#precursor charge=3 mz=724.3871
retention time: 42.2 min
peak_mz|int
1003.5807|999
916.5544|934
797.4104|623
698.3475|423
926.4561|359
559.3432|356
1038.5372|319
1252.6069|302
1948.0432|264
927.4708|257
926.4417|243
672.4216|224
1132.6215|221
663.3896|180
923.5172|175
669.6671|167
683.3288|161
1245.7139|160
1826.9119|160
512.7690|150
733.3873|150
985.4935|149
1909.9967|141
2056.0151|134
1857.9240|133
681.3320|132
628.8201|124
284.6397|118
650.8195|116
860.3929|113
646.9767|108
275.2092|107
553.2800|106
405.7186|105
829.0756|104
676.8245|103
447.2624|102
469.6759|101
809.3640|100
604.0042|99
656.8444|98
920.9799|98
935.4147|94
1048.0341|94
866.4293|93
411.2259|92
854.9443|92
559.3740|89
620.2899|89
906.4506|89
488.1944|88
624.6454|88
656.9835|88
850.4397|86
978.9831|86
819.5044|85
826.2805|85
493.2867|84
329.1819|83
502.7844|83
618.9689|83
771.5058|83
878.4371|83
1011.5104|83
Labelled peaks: 329.1819 -> internal TGAV; 493.2867 -> y9-H2O²⁺; 559.3432 -> y5; 672.4216 -> y6; 681.3320 -> b7-NH3; 698.3475 -> b7; 797.4104 -> b8; 819.5044 -> y7; 854.9443 -> b16-NH3²⁺; 916.5544 -> y8; 926.4561 -> b9; 1003.5807 -> y9; 1132.6215 -> y10; 1245.7139 -> y11; 1909.9967 -> b18
Suggested sequence: NKPETGAVELESPFILLADK (secure)
Chemical formula: C98H159N23O32; Precursor mass error: -5.8 ppm; Intensity explained: 44%; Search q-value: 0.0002; Source protein: Chaperonin GroEL (groEL, P0A6F7); Protein's organism: Escherichia coli; Observed mass: 2170.139 Da

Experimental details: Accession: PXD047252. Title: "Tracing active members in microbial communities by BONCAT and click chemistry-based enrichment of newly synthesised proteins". Organisms in this study: Saccharomyces cerevisiae and Escherichia coli str. K-12 substr. W3110. Sample details: extract: newly synthesised protein eluate (amino acid-blocked streptavidin beads). Proteins were digested with trypsin. Measured on Bruker Daltonics timsTOF series.